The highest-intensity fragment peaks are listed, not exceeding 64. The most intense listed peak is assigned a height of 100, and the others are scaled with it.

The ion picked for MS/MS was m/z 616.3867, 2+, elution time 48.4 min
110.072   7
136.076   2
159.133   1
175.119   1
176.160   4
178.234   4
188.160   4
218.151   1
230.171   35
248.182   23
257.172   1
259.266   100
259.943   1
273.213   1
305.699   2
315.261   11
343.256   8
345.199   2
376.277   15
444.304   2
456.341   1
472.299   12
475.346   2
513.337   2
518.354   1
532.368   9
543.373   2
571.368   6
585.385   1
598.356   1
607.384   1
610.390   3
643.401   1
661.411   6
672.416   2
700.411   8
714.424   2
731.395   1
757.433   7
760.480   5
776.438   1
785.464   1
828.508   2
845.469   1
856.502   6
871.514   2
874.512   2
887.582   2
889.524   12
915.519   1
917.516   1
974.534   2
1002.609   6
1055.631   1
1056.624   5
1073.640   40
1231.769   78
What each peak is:
- 230.171: tag ion
- 315.261: a1
- 343.256: b1
- 376.277: y1
- 444.304: a2
- 472.299: b2
- 475.346: y2
- 532.368: y3
- 543.373: a3
- 571.368: b3
- 607.384: parent-18(2+)
- 643.401: y4-18
- 661.411: y4
- 672.416: a4
- 700.411: b4
- 757.433: b5
- 760.480: y5
- 828.508: a6
- 856.502: b6
- 871.514: y6-18
- 889.524: y6
- 1231.769: parent
Plausible peptides:
* (+229.16)-IEVEGVK(+229.16) | near certain
PTMs: a TMT 6/10/11-plex tag on the N-terminus and a TMT 6/10/11-plex tag on K7 | Chemical formula: C50[13C]8H100N10[15N]2O16 | Mass error: -0.1 ppm | Protein: Translation initiation factor IF-2 (infB, P17889) | Measured neutral mass: 1230.759 Da | Order not shown by the fragments: none

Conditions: Taxon: Bacillus subtilis PY79. Experimental condition: strain: PY79; material: mature spores; extract: high pH reversed-phase peptide fraction; fraction: 8. Peptides were generated by digestion with trypsin. Measurements were performed with Orbitrap Fusion as the instrument.